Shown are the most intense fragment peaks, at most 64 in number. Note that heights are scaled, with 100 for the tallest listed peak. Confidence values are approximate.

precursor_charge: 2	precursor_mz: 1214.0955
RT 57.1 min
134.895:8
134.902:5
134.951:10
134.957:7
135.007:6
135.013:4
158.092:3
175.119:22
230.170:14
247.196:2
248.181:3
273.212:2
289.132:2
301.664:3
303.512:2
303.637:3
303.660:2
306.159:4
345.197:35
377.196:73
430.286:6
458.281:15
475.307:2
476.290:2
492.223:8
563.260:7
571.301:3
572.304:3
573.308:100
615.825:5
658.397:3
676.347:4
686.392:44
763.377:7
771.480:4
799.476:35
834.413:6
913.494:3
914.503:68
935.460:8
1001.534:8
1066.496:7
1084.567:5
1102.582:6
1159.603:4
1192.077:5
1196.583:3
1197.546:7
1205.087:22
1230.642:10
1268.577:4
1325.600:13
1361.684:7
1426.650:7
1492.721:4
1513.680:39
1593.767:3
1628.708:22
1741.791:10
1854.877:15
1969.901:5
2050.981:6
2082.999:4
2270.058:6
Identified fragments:
- y1, 175.119
- y2, 306.159
- y3, 377.196
- y4, 492.223
- y5, 563.260
- y6, 676.347
- y7, 763.377
- y8, 834.413
- y9, 935.460
- y10, 1066.496
- y11, 1197.546
- y12, 1268.577
- y13, 1325.600
- y14, 1426.650
- y15, 1513.680
- y16, 1628.708
- y17, 1741.791
- y18, 1854.877
- y19, 1969.901
- y20, 2082.999
- b1, 345.197
- b2, 458.281
- b3, 573.308
- b4, 686.392
- b5, 799.476
- b6, 914.503
- b7, 1001.534
- b8, 1102.582
- b9, 1159.603
- b10, 1230.642
- b11, 1361.684
- b12, 1492.721
- b13, 1593.767
- b18, 2050.981
- y1-NH3, 158.092
- y2-NH3, 289.132
- b8-H2O, 1084.567
- a2, 430.286
- a4, 658.397
- a5, 771.480
- precursor-H2O(2+), 1205.087
- intact tag, 230.170
Sequence: (tmt)-DLDLIDSTGAMMTASLADAMR
ID confidence: very high, 99%
Other contenders: nothing close
Elemental formula: C97[13C]4H172N25[15N]O36S3; Calculated mass: 2426.1694 Da; Precursor error: +2.9 ppm; Bonds covered: 20 of 20; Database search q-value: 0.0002; Protein: Glycine betaine ABC transporter substrate-binding protein (DQK91_03140, A0A6P1ZJF1); Taxon: Oceanidesulfovibrio marinus; Precursor neutral mass: 2426.176 Da

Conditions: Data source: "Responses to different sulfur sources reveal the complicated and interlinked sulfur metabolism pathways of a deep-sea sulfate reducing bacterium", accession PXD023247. The biological material was derived from Oceanidesulfovibrio marinus. Sample details: run type: fraction series; strain: CS1; material: cells. Proteins were proteolysed with trypsin. Instrument used: Q Exactive Plus. Fragmentation used: HCD.